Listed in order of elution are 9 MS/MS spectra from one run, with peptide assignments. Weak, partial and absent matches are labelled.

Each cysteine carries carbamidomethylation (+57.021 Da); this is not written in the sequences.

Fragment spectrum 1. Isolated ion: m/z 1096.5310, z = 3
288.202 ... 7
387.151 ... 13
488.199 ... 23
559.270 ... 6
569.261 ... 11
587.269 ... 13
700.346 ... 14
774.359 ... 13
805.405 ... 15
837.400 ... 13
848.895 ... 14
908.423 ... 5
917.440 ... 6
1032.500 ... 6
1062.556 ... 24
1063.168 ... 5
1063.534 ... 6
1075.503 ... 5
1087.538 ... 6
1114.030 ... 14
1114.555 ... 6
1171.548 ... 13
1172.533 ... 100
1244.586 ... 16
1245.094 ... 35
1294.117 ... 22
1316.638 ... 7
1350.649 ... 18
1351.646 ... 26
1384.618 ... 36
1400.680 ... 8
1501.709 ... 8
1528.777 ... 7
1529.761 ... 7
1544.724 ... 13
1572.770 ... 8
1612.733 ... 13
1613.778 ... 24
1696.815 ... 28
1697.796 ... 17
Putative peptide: TPSSDVLVFDYTKHPSKPDPSGECQPELR at M+1 90%
Cleavages seen: 11 of 28
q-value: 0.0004
Precursor neutral mass: 3286.571 Da (M+1 peak)
Fragment annotation:
y2+	288.202
internal PSSD	387.151
b5+	488.199
a6+	559.270
b6-H2O+	569.261
b6+	587.269
b7+	700.346
y15++	848.895
y16-H2O++	908.423
y16++	917.440
y9+	1075.503
y10+	1172.533
y21++	1244.586
y21++ 13C	1245.094
y22++	1294.117
y23++	1350.649
y12+	1384.618
y27++	1544.724
b14-H2O+	1572.770
y15+	1696.815

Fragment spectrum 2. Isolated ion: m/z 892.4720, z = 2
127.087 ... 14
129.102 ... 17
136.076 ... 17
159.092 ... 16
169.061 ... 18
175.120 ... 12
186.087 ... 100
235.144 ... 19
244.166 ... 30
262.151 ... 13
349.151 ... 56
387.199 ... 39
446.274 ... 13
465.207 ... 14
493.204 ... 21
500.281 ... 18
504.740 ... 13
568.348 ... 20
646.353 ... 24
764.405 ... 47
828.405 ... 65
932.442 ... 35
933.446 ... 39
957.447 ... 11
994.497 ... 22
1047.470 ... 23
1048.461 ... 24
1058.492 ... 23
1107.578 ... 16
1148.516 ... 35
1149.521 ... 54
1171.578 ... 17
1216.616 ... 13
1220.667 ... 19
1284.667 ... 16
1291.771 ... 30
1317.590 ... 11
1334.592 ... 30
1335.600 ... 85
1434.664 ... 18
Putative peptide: NTK[Carbamyl]ILLTEPPM[Oxidation]NPTR 85%
Cleavages seen: 7 of 14
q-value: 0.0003
Precursor neutral mass: 1782.929 Da
Fragment annotation:
y1+	175.120
b3+	387.199
b4+	500.281
y7-CH4SO+	764.405
y7+	828.405
y8+	957.447
y9-CH4SO+	994.497
y9+	1058.492
y10-CH4SO+	1107.578
y10+	1171.578
y11-CH4SO+	1220.667
y11+	1284.667

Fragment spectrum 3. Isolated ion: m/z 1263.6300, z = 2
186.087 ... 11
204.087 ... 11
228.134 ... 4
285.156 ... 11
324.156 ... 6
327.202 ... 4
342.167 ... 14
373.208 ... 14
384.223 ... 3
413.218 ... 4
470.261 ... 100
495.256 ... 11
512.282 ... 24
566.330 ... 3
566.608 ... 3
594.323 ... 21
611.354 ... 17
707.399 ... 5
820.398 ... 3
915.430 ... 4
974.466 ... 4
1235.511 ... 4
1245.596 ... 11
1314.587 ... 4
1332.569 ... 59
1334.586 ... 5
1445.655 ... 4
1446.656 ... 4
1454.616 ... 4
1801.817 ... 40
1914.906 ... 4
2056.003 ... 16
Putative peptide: ANVQVVIPHLTESYSSSQDPPEK at M+1 90%
Cleavages seen: 9 of 22
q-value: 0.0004
Precursor neutral mass: 2525.245 Da (M+1 peak)
Fragment annotation:
b2+	186.087
internal VQ	228.134
b3+	285.156
internal PPE	324.156
internal VQV	327.202
y3+	373.208
b4+	413.218
y4+	470.261
b5-NH3+	495.256
b5+	512.282
b6-NH3+	594.323
b6+	611.354
y13+	1454.616
y16+	1801.817
y17+	1914.906
b19+	2056.003

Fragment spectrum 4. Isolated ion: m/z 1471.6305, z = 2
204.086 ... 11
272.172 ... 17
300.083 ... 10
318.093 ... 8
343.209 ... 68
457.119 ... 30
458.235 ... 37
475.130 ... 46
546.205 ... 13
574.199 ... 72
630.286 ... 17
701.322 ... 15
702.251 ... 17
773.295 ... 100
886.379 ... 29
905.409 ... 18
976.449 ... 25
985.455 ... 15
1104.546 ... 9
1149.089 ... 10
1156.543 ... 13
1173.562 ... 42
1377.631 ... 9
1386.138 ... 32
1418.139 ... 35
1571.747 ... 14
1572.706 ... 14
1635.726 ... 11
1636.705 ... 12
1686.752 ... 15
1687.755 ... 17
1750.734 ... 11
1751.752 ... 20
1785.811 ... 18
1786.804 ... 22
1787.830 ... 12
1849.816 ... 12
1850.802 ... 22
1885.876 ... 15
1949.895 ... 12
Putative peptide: DDSDFPPIVLDN[Deamidated]GSGM[Oxidation]CKAGFAGDDAPR at M+1 85%
Cleavages seen: 9 of 27
Precursor neutral mass: 2941.246 Da (M+1 peak)
Fragment annotation:
y2+	272.172
b3-H2O+	300.083
b3+	318.093
y3+	343.209
y4+	458.235
y6+	630.286
y7+	701.322
y9+	905.409
y10+	976.449
y11+	1104.546

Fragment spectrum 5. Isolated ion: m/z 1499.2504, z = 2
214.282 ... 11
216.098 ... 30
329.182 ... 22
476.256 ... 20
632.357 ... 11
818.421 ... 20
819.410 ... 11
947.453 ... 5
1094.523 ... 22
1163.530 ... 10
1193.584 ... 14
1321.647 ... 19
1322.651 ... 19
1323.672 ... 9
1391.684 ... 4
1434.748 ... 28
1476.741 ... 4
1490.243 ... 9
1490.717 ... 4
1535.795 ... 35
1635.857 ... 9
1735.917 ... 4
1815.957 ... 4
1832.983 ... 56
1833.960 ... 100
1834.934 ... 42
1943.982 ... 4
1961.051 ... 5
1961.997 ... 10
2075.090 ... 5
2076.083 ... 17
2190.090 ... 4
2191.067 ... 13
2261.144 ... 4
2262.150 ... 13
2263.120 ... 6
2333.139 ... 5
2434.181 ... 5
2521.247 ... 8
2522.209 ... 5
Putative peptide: SQIFSTAADNQPTVTIQVFEGERPMTK at M+2 80%; or SQIFSTAADN[Deamidated]QPTVTIQVFEGERPMTK at M+1 10%
The 1 Da shift has two readings: isotope or deamidation.
Precursor neutral mass: 2996.486 Da (M+2 peak)
Fragment annotation for the first candidate:
b2+	216.098
b3+	329.182
b4+	476.256
y5+	632.357
y7+	818.421
y8+	947.453
y9+	1094.523
b11+	1163.530
y10+	1193.584
y11+	1321.647
y11+ 13C	1322.651
y12+	1434.748
y13+	1535.795
y15+	1735.917
y16-NH3+	1815.957
y16+	1832.983
y17-NH3+	1943.982
y17+	1961.051
y18+	2075.090
y18+ 13C	2076.083
y19+	2190.090
y20+	2261.144
y20+ 13C	2262.150

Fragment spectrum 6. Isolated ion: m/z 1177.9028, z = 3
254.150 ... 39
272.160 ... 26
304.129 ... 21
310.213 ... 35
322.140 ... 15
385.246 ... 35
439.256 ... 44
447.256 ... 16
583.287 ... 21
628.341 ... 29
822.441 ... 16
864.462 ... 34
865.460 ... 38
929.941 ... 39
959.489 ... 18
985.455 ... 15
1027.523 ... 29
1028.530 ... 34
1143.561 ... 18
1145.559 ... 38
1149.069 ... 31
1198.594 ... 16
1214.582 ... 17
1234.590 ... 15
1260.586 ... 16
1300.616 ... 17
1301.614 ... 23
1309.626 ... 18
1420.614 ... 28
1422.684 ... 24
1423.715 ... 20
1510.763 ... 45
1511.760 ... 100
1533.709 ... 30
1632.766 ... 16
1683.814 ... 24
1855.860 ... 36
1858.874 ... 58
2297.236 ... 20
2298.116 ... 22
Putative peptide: YASICQQNGLVPIVEPEVLCDGEHDLFTAQK at M+1 85%
Cleavages seen: 12 of 30
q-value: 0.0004
Precursor neutral mass: 3530.687 Da (M+1 peak)
Fragment annotation:
internal ASI-H2O	254.150
internal ASI	272.160
b3-H2O+	304.129
internal LVP	310.213
b3+	322.140
internal PIVE	439.256
y4+	447.256
y7+	822.441
y16++	929.941
y8+	959.489
y17-H2O++	985.455
y10+	1145.559
y20++	1149.069
y21++	1198.594
b11+	1234.590
y11+	1260.586
y12+	1420.614
y13+	1533.709
y14+	1632.766
y16+	1858.874

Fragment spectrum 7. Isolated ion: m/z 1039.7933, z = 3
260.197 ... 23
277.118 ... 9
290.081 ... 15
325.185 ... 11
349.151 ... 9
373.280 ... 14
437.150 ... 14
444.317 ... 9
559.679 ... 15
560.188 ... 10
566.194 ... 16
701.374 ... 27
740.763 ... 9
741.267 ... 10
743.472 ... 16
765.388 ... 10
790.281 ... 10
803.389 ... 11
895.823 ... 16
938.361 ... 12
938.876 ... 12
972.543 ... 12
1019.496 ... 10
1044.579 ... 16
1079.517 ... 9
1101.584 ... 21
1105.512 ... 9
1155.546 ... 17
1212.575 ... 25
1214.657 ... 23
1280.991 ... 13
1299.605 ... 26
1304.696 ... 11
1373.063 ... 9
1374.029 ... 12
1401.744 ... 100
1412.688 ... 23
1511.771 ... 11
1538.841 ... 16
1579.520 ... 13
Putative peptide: YGQDACNVGDEGGFAPNILENDEGLALLK + a calcium ion in place of two protons (+37.947 Da) (site open) 40%
Precursor neutral mass: 3116.358 Da
Fragment annotation:
y2+	260.197
internal PNI	325.185
b3+	349.151
y3+	373.280
y4+	444.317
y7+	743.472
y9+	972.543
y10+	1101.584
y21++	1105.512
y11+	1214.657
y14+	1538.841
b15+	1579.520

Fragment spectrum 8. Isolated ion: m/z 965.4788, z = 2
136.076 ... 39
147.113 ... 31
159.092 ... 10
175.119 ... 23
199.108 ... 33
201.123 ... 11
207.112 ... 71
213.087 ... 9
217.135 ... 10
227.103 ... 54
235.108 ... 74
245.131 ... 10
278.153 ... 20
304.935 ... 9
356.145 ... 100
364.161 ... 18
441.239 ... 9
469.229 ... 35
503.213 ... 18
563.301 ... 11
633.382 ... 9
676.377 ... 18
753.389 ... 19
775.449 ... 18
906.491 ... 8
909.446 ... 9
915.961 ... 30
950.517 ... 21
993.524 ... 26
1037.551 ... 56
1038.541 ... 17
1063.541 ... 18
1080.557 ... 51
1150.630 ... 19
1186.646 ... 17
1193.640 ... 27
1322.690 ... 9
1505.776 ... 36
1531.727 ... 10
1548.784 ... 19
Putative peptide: SFFPEEISSMVLNK[Carbamyl]MK 85%
Cleavages seen: 12 of 15
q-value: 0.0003
Precursor neutral mass: 1928.943 Da
Fragment annotation:
y1+	147.113
internal PE-CO	199.108
internal IS	201.123
a2+	207.112
internal FP-CO	217.135
internal PE	227.103
b2+	235.108
internal FP	245.131
y2+	278.153
internal PEE	356.145
b3-H2O+	364.161
internal PEEI	469.229
internal FPEE	503.213
y4+	563.301
y5+	676.377
y6+	775.449
y7+	906.491
y8+	993.524
y9-NH3+	1063.541
y9+	1080.557
y10+	1193.640
y11+	1322.690
y13+	1548.784

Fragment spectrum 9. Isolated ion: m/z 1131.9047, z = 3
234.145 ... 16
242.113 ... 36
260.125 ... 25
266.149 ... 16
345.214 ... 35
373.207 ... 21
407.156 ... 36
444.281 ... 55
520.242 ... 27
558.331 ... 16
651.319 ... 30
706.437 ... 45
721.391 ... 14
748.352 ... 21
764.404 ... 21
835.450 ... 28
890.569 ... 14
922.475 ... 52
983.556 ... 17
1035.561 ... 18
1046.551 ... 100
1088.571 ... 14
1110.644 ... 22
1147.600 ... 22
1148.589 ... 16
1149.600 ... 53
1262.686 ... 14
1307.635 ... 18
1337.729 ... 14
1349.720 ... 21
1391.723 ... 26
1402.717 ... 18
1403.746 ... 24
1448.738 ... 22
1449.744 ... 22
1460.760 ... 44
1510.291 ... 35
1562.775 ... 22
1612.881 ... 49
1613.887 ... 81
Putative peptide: YDQIIDINLDTLEPSVNGPFTPDLYNPISK at M+2 85%
Cleavages seen: 13 of 29
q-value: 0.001
Precursor neutral mass: 3392.692 Da (M+2 peak)
Fragment annotation:
y2+	234.145
b3+	407.156
y4+	444.281
b4+	520.242
y5+	558.331
y6+	721.391
b6+	748.352
y9+	1046.551
b9+	1088.571
y10+	1147.600
y12+	1391.723
y13+	1448.738
y13+ 13C	1449.744
y14+	1562.775

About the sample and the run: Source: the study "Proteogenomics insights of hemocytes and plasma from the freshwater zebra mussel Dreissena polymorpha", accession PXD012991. The sample comes from Dreissena polymorpha. Cleavage enzyme: trypsin. The spectra were recorded on Q Exactive.